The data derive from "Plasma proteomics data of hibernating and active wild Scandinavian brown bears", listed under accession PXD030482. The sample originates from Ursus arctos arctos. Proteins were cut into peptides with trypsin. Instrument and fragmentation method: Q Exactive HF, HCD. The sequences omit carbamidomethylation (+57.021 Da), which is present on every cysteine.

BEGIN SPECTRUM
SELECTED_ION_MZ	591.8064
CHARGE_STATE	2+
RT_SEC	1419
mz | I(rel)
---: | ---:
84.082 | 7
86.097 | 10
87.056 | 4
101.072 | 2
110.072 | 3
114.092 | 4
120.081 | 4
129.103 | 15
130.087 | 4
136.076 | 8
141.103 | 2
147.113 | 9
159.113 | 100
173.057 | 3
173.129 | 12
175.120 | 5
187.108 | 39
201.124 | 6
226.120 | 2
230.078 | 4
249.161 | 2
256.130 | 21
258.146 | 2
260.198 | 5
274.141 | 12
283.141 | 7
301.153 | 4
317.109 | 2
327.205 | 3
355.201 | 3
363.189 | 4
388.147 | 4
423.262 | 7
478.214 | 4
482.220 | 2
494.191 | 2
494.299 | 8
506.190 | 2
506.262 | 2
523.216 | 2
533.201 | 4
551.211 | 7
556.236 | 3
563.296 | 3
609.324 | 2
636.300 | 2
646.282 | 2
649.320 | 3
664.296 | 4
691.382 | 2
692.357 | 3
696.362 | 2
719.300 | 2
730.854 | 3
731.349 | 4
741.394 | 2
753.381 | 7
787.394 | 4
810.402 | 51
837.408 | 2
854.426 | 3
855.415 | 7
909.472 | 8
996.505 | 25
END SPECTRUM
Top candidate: SVSVGGSDAYIK (very high)
Mods: none | Molecular formula: C51H83N13O19 | Calculated mass: 1181.5928 Da | Mass error: +4.6 ppm | Backbone bonds with an ion: 10 of 11 | Source protein: Pentraxin family member (CRP, A0A452R8V7) | Protein positions: 91-102 | Cleavage: one end was not made by the enzyme | Stretches of unproven order: S1-V2
Ions assigned:
84.082 imm. K-17
86.097 imm. L/I
129.103 y1-18
130.087 y1-17
136.076 imm. Y
147.113 y1
159.113 a2
187.108 b2
256.130 b3-18
260.198 y2
274.141 b3
301.153 int(SVGG)
317.109 int(GGSD)
355.201 b4-18
423.262 y3
494.299 y4
609.324 y5
696.362 y6
753.381 y7
810.402 y8
909.472 y9
996.505 y10